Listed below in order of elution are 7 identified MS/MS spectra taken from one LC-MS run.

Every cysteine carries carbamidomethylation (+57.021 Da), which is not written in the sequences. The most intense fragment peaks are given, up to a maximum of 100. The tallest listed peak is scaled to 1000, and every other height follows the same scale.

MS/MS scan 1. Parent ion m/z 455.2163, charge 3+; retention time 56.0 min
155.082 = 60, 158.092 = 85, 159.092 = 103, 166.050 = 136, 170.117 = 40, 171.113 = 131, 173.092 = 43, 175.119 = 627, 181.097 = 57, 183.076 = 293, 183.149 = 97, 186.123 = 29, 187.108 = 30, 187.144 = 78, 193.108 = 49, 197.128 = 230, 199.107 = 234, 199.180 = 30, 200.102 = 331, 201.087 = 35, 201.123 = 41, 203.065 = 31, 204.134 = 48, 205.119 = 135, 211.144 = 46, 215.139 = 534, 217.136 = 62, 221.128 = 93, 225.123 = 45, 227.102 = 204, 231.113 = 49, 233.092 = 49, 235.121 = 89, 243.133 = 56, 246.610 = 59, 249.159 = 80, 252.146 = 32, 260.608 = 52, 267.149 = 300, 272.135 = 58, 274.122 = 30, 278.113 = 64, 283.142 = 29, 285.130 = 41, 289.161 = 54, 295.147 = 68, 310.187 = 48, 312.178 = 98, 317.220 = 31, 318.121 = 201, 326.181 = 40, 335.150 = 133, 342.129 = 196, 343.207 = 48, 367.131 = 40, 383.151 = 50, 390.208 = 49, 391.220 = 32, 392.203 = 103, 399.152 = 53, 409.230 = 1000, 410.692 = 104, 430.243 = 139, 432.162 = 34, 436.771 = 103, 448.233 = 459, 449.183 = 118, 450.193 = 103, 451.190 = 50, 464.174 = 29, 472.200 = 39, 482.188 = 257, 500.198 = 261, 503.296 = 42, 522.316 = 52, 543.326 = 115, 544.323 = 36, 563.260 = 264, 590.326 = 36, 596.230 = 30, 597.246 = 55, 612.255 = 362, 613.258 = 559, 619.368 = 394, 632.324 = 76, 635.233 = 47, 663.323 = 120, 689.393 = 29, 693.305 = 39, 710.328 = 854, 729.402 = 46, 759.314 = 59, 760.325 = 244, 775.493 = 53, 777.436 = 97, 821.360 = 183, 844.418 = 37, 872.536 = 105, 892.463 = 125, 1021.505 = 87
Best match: HMGGHDWLSPAR
Estimated probability: 99%
Chemical formula: C59H86N20O16S
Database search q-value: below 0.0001
Identified fragments:
  158.09 y_1-NH3
  159.09 imm(W)
  175.12 y_1
  183.08 b_4-H2O++
  260.61 b_5++
  318.12 b_6++
  326.18 y_3-NH3
  343.21 y_3
  383.15 b_4
  430.24 y_4
  543.33 y_5
  635.23 b_6
  729.40 y_6
  844.42 y_7

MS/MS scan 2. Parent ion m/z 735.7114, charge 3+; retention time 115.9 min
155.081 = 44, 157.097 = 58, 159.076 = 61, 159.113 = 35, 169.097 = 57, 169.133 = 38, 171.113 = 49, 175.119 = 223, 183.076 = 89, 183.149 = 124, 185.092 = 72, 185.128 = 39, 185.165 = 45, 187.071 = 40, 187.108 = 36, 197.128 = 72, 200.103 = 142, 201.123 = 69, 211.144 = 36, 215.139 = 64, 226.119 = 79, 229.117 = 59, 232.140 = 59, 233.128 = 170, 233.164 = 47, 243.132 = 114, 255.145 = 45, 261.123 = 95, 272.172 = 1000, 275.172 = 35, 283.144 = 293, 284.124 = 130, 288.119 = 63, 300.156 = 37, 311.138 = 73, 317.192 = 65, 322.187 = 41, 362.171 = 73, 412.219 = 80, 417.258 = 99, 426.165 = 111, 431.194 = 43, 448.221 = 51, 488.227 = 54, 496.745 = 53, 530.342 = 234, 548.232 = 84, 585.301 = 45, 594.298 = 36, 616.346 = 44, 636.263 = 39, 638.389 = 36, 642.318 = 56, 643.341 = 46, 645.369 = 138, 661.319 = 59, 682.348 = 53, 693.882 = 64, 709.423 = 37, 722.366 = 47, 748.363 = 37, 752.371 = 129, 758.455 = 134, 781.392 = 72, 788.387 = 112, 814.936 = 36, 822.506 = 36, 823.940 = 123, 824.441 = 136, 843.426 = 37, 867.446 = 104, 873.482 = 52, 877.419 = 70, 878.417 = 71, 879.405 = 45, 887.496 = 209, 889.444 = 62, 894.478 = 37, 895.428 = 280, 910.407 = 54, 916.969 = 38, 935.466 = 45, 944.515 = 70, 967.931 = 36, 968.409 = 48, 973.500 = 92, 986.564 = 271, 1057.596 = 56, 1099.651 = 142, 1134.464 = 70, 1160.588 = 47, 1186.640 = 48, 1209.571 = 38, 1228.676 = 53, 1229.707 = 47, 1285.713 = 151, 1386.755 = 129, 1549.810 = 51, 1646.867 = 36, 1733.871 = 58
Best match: MKPADFTDLEIAEKLADAAR
Estimated probability: 90%
Chemical formula: C96H157N25O32S
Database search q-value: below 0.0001
Identified fragments:
  175.12 y_1
  243.13 y_5-H2O++
  300.16 y_6-NH3++
  317.19 y_3
  585.30 y_11-NH3++
  616.35 y_6
  843.43 b_15-NH3++
  873.48 y_8
  889.44 y_16++
  944.52 y_9
  973.50 y_18++
  1057.60 y_10
  1186.64 y_11
Another precursor seems to contribute: FYDLNKNPIVSPYTGEIVELDLGKGR (4+), giving y_2 232.14, b_2 311.14, y_4 417.26, b_3 426.17, y_5 530.34, y_6 645.37, y_7 758.46, b_6 781.39, y_8 887.50, b_7 895.43, y_9 986.56, y_10 1099.65, y_12 1285.71, y_13 1386.76, y_15 1646.87

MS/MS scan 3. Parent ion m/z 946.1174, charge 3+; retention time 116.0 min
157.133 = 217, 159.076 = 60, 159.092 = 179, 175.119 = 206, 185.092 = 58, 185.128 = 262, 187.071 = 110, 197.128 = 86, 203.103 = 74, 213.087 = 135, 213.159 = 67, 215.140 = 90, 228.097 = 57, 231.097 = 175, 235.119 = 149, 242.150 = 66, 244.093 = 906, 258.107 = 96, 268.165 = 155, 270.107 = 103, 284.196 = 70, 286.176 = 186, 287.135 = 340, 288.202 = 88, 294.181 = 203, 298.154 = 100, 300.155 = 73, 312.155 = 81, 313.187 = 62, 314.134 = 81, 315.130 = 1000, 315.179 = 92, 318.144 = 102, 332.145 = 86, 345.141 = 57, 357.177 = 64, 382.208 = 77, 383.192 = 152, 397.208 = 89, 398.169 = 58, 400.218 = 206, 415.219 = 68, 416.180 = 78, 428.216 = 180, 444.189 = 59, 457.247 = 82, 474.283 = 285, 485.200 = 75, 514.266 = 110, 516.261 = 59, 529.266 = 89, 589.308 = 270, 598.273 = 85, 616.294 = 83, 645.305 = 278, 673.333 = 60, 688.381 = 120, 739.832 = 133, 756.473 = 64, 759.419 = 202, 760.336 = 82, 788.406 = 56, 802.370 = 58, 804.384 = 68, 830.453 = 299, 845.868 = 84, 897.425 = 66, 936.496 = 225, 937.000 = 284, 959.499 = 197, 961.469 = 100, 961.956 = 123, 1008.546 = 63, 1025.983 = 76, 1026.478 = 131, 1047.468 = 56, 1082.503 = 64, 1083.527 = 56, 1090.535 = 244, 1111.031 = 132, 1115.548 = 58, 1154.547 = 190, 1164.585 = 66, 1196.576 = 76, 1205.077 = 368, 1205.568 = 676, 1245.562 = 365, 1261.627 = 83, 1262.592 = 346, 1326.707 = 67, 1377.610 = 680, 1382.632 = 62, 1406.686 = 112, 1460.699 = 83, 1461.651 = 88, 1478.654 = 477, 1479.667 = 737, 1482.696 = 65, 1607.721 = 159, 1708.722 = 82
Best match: GADAITSGIEGAWKPHPTTWDMGYFK
Estimated probability: 99%
Chemical formula: C130H186N32O38S
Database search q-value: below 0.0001
Identified fragments:
  159.09 imm(W)
  244.09 b_3
  258.11 int(ADA)
  268.17 int(AIT-H2O)
  286.18 int(AIT)
  287.14 a_4
  294.18 y_2
  300.16 int(DAI)
  315.13 b_4
  357.18 int(GIEG)
  400.22 a_5
  428.22 b_5
  444.19 int(EGAW)
  457.25 y_3
  514.27 y_4
  529.27 b_6
  598.27 b_7-H2O
  616.29 b_7
  645.31 y_5
  760.34 y_6
  804.38 y_13++
  897.43 y_14++
  961.47 y_16++
  1025.98 y_17++
  1026.48 y_17++ isotope
  1047.47 y_8
  1082.50 y_18++
  1111.03 y_19++
  1154.55 y_20++
  1196.58 y_21-NH3++
  1205.08 y_21++
  1245.56 y_10
  1261.63 y_22++
  1382.63 y_11
  1461.65 y_12-H2O
  1479.67 y_12

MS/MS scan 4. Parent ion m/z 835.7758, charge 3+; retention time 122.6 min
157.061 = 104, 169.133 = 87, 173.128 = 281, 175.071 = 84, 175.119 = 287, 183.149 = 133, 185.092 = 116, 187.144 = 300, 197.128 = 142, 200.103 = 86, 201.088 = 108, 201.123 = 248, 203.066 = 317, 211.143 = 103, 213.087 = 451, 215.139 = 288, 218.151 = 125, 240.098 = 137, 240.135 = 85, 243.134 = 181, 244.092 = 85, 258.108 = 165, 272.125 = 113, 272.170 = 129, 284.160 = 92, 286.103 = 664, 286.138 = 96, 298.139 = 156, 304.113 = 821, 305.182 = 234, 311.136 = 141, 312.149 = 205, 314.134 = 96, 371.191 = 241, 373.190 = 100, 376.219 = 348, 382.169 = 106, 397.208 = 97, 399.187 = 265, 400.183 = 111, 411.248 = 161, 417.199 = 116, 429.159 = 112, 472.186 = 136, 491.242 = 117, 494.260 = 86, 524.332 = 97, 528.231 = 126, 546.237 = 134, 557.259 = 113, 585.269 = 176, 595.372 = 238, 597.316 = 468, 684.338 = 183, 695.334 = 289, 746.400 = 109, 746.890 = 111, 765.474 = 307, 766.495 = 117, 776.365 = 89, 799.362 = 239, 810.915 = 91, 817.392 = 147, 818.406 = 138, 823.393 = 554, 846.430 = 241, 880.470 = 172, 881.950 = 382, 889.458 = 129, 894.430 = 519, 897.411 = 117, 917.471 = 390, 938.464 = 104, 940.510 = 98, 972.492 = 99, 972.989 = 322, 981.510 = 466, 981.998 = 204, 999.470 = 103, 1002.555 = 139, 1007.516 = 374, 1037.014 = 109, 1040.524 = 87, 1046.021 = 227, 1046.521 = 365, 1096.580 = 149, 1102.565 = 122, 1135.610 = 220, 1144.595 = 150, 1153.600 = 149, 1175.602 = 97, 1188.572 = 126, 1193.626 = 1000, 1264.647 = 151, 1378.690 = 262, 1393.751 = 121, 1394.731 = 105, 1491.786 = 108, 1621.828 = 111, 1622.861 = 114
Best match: VTPDVCLVDLSLPDTDGLALVHR
Estimated probability: 99%
Chemical formula: C109H181N29O36S
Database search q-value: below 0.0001
Identified fragments:
  173.13 a_2
  175.12 y_1
  201.12 b_2
  411.25 y_3
  494.26 b_5-H2O
  524.33 y_4
  595.37 y_5
  597.32 y_11++
  765.47 y_7
  999.47 b_9
  1096.58 y_10
  1144.60 y_21-NH3++
  1175.60 y_11-H2O
  1193.63 y_11
  1393.75 y_13
  1621.83 y_15
Another precursor seems to contribute: SDTLEQAAAELNEKLAGAGFDASAK (3+), giving b_2 203.07, y_2 218.15, b_3 304.11, y_3 305.18, y_4 376.22, b_4 417.20, b_5 546.24, y_7 695.33, y_9 823.39, y_10 894.43, y_11 1007.52, y_12 1135.61, y_13 1264.65, y_14 1378.69, y_15 1491.79

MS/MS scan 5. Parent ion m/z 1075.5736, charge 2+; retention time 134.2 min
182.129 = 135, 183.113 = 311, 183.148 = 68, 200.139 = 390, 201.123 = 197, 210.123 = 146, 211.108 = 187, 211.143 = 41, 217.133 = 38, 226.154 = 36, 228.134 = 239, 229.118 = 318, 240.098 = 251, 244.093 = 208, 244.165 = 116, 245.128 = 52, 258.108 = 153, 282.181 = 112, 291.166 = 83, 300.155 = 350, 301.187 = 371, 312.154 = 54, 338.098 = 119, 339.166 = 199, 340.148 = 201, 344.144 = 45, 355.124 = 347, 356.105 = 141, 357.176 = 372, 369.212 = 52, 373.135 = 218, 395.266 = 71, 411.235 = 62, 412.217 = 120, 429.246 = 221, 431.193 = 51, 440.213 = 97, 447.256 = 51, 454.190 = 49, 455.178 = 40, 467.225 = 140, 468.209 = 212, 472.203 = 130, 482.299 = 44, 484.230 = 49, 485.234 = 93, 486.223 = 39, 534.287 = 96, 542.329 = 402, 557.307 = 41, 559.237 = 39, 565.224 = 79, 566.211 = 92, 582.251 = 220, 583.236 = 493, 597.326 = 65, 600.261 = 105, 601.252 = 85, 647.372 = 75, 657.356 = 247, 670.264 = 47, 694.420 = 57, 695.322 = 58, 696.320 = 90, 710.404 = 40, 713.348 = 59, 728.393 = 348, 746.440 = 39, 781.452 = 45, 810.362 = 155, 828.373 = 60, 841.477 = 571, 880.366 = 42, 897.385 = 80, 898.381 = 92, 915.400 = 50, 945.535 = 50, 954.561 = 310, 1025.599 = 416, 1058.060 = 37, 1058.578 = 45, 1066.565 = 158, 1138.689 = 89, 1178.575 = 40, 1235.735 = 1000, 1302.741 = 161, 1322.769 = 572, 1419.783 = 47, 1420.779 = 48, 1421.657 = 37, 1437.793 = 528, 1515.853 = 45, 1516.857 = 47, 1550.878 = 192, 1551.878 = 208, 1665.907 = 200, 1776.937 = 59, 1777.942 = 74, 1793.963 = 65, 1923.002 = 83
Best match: QVEQDLDSPIAILADLQGPK
Estimated probability: 99%
Chemical formula: C94H156N24O33
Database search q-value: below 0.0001
Identified fragments:
  183.15 int(PI-CO)
  200.14 a_2
  210.12 b_2-H2O
  211.11 b_2-NH3
  211.14 int(PI)
  226.15 y_2-H2O
  228.13 b_2
  240.10 int(EQ-H2O)
  244.09 int(QD)
  244.17 y_2
  258.11 int(EQ)
  282.18 int(PIA)
  301.19 y_3
  339.17 b_3-H2O
  340.15 b_3-NH3
  344.14 int(DLD)
  355.12 int(EQD-H2O)
  357.18 b_3
  369.21 int(SPIA)
  373.14 int(EQD)
  395.27 int(PIAI)
  411.24 y_4-H2O
  412.22 y_4-NH3
  429.25 y_4
  467.23 b_4-H2O
  468.21 b_4-NH3
  472.20 int(VEQD)
  485.23 b_4
  542.33 y_5
  582.25 b_5-H2O
  583.24 b_5-NH3
  600.26 b_5
  657.36 y_6
  696.32 b_6-NH3
  713.35 b_6
  728.39 y_7
  810.36 b_7-H2O
  828.37 b_7
  841.48 y_8
  898.38 b_8-NH3
  915.40 b_8
  954.56 y_9
  1025.60 y_10
  1066.57 precursor-H2O++
  1138.69 y_11
  1178.58 b_11-H2O
  1235.74 y_12
  1322.77 y_13
  1419.78 y_14-H2O
  1420.78 y_14-NH3
  1437.79 y_14
  1550.88 y_15
  1551.88 y_15 isotope
  1665.91 y_16
  1776.94 y_17-NH3
  1777.94 y_17-NH3 isotope
  1793.96 y_17
  1923.00 y_18
Another precursor seems to contribute: DLAMAGGAGQGGGAETHEVGGVPFLAQVLSGVSGK (3+), giving b_2 229.12, y_3 291.17, b_3 300.16, b_4 431.19, y_5 447.26, y_6 534.29, y_7 647.37, y_8 746.44, y_10 945.54, y_13 1302.74, y_16 1515.85

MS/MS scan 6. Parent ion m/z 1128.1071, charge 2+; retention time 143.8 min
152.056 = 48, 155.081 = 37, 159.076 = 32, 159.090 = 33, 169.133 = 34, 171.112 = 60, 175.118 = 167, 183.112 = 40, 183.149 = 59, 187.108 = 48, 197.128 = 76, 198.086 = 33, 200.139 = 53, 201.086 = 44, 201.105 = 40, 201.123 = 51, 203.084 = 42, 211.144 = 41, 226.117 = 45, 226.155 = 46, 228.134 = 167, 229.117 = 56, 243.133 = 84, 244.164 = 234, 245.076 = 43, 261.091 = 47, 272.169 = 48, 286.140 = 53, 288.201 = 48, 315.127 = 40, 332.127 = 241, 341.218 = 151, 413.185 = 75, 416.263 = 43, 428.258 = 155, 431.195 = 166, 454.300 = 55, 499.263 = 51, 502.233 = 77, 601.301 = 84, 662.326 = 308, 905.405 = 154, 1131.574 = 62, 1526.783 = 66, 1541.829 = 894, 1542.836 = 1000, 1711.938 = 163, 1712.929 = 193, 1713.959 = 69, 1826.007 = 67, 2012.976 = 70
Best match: EMAVIGLPITVLIGADGMEVAR
Estimated probability: 90%
Chemical formula: C99H171N25O30S2
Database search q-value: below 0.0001
Identified fragments:
  175.12 y_1
  261.09 b_2
  332.13 b_3
  341.22 int(AVIG)
  413.19 b_4-H2O
  431.20 b_4
  601.30 b_6
  662.33 y_6
  905.41 y_9
  1131.57 y_11
  1541.83 y_15
  1542.84 y_15 isotope
  1711.94 y_17
  1712.93 y_17 isotope

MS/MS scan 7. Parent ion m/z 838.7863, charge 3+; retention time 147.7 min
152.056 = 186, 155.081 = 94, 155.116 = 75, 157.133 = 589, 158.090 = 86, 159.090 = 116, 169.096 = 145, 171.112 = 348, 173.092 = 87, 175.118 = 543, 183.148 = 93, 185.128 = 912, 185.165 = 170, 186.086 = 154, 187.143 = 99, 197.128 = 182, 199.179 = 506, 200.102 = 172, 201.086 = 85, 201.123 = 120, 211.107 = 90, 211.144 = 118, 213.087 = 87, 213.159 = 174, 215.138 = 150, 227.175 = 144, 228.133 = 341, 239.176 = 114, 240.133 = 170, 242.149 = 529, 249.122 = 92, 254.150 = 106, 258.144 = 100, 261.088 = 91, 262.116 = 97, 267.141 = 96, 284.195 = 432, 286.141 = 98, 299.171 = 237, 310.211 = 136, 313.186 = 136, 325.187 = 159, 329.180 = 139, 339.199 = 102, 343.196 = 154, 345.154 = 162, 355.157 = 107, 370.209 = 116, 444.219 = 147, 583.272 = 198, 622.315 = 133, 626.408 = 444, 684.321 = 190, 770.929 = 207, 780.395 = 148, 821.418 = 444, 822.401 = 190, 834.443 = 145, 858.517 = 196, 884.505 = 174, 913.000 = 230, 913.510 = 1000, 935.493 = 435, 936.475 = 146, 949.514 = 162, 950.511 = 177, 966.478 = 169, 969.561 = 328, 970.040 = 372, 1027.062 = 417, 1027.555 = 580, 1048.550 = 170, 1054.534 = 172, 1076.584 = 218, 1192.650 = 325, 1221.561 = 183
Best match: GGFTVDLGGAVAFLPGSQVDVRPVR
Estimated probability: 90%
Chemical formula: C113H180N32O33
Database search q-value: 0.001
Identified fragments:
  158.09 y_1-NH3
  175.12 y_1
  262.12 b_3
  345.15 b_4-H2O
  444.22 b_5-H2O
  626.41 y_5
  770.93 y_14++
  884.51 y_17++
  913.00 y_18++
  969.56 y_19++
  1027.06 y_20++
  1027.56 y_20++ isotope
  1076.58 y_21++
  1192.65 y_11-NH3

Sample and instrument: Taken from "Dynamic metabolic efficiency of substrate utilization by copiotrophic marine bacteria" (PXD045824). The study's record names Alteromonas macleodii and Ruegeria pomeroyi DSS-3. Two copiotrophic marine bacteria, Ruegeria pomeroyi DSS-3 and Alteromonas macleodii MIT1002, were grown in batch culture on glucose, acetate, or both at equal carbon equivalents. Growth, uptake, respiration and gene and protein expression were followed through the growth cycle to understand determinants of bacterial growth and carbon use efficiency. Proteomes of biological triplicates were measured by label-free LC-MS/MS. Conditions of this sample: strain: DSS-3; material: cells; medium: glucose + acetate. The protease here was trypsin. MS instrument: Orbitrap Fusion.